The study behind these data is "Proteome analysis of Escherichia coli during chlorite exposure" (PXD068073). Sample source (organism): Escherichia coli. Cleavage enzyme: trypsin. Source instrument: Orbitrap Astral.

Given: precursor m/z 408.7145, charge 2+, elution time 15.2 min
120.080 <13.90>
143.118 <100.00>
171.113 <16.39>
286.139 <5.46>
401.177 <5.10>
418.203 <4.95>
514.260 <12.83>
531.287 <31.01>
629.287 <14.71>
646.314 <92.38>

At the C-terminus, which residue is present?
Asparagine, N.

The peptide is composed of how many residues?
Peptide length = 7 residues.

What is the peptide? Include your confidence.
GLDLREN [secure]

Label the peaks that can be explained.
{"418.203": "y3", "531.287": "y4", "646.314": "y5", "171.113": "b2", "286.139": "b3", "401.177": "y3-NH3", "514.260": "y4-NH3", "629.287": "y5-NH3", "143.118": "a2"}

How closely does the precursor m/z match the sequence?
The deviation from the calculated m/z of 408.7141 is +0.9 ppm.

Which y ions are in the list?
y3, y4 and y5.

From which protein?
Protein-methionine-sulfoxide reductase catalytic subunit MsrP (msrP, Q8XB74), residues 327 to 333.